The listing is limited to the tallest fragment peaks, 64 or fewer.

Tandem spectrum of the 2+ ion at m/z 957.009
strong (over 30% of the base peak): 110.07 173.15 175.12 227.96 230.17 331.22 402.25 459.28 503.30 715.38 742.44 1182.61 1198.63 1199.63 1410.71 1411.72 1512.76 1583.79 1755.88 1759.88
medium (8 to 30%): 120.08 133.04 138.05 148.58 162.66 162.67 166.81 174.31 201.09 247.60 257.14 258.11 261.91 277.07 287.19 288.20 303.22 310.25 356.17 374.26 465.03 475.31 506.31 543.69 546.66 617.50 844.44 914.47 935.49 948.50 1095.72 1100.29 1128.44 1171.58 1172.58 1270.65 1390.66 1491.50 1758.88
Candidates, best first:
1. [TMT6plex]-TATPDQAQEVHAFLR, 0.99
Modified residues: a TMT 6/10/11-plex tag on the N-terminus
Explained intensity: 52%
Bond coverage: 10 of 14
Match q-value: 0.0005
Protein: Triosephosphate isomerase (Tpi, P29613)
Location: 174-188
Organism: Drosophila melanogaster
Termini: one end was not made by the enzyme
Fragment matches:
175.12,y1
288.20,y2
506.31,y4
742.44,y6
1198.63,y10
1410.71,y12
331.22,b1
402.25,b2
503.30,b3
715.38,b5
914.47,b7
1171.58,b9
1270.65,b10
303.22,a1
374.26,a2
475.31,a3
948.50,precursor-NH3++
258.11,internal QE
356.17,internal HAF
110.07,imm. H
120.08,imm. F
230.17,intact tag
1172.58,b9 isotope
1199.63,y10 isotope

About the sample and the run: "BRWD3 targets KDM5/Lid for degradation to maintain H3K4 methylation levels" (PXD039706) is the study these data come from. The sample is from Drosophila melanogaster. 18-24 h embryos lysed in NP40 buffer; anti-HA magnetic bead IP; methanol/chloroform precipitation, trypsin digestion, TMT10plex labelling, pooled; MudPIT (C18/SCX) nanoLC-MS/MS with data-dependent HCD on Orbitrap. Recorded for this sample: material: embryos; time: 18-24 h after egg laying; extract: anti-HA immunoprecipitation; mixed conditions: BRWD3-HA IP and Oregon-R control IP, 3 replicates each. Proteins were proteolysed with trypsin. Fragmentation by HCD; spectra measured on Orbitrap Fusion.